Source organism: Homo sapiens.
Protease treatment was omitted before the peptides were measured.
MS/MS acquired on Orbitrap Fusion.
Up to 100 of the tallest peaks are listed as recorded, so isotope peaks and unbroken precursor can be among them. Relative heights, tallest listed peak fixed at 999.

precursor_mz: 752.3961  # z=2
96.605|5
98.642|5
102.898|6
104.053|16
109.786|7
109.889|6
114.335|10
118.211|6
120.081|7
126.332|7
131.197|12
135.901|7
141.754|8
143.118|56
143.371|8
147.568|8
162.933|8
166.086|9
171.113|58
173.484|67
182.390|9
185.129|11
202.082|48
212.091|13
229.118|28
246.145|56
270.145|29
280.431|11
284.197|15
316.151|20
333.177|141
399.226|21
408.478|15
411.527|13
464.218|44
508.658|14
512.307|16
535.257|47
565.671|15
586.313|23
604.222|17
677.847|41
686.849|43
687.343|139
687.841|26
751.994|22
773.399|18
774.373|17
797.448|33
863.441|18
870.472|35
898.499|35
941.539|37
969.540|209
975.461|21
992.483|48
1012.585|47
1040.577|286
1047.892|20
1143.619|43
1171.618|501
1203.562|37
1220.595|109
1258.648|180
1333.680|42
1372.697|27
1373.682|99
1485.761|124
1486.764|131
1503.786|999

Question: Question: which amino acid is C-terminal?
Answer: L/I = leucine or isoleucine.

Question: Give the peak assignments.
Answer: 246.145 -> y2+ +NL; 333.177 -> y3+ +S; 464.218 -> y4+ +M; 535.257 -> y5+ +A; 863.441 -> y8+ +RTA; 992.483 -> y9+ +E; 1220.595 -> y11+ +DI; 1333.680 -> y12+ +I; 171.113 -> b2+ +AV; 284.197 -> b3+ +I; 399.226 -> b4+ +D; 512.307 -> b5+ +I; 797.448 -> b7+ +ER; 898.499 -> b8+ +T; 969.540 -> b9+ +A; 1040.577 -> b10+ +A; 1171.618 -> b11+ +M; 586.313 -> b11++; 1258.648 -> b12+ +S; 1372.697 -> b13+ +N; 686.849 -> b13++; 229.118 -> y2-NH3+; 316.151 -> y3-NH3+; 975.461 -> y9-NH3+; 1203.562 -> y11-NH3+; 677.847 -> b13-H2O++; 143.118 -> a2+; 941.539 -> a9+; 1012.585 -> a10+; 1143.619 -> a11+; 1503.786 -> precursor+; 202.082 -> int SN; 104.053 -> imm M

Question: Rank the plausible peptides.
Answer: AVIDIERTAAMSNL
How sure: 0.99

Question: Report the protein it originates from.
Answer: Fibroblast growth factor receptor substrate 2 (FRS2, Q8WU20), residues 472 to 485.

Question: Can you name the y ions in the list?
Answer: y2, y3, y4, y5, y8, y9, y11 and y12.